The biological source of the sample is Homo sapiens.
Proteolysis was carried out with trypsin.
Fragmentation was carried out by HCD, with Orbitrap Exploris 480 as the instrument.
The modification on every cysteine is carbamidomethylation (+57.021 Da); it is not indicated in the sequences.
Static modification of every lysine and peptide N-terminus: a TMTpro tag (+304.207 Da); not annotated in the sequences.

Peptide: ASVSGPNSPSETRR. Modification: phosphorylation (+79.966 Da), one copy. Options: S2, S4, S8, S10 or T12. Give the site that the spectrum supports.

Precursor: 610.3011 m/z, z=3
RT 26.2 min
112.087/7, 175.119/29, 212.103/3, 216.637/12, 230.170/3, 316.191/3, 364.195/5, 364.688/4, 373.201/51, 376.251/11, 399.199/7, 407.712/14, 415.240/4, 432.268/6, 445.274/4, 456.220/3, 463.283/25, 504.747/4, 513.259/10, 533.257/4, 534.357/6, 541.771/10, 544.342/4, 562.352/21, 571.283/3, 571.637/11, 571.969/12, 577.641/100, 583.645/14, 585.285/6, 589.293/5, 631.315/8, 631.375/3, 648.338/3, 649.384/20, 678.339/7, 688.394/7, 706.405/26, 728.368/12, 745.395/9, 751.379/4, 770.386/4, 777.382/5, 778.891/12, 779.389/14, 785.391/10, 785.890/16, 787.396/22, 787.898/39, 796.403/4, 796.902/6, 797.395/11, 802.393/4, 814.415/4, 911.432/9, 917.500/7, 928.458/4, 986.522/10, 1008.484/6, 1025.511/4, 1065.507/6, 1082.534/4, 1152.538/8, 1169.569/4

Ion evidence (y6^2+ at 373.201, y5 at 648.338 and y6 at 745.395) fits S8, not S10. On the basis of b4 at 649.384, b5 at 706.405 and b7 at 917.500, the site that fits is S8, not S4. ion(s): y3^2+ at 216.637, y6^2+ at 373.201 and y6 at 745.395 | fits: S8 | does not fit: T12. Assigned site S8: ASVSGPNS[+79.9663]PSETRR.

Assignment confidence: 99%
Assignments:
577.641 p-98^3+
373.201 y6^2+
175.119 y1
706.405 b5
463.283 b2
562.352 b3
649.384 b4
407.712 y7-98^2+
728.368 y6-17
216.637 y3^2+
376.251 b1
541.771 y10-98^2+
986.522 b8-98
513.259 y9-98^2+
745.395 y6
631.315 y5-17
917.500 b7
688.394 b5-18
678.339 y13-98^2+
112.087 R-17 immonium
432.268 y3
534.357 a3
585.285 y11-98^2+
364.195 y6-18^2+
1169.569 y11-98
364.688 y6-17^2+
544.342 b3-18
814.415 y7-98
928.458 y8-98
415.240 y3-17
1082.534 y10-98
445.274 b2-18
1025.511 y9-98
212.103 int(PN)
571.283 int(PSETR)
631.375 b4-18
648.338 y5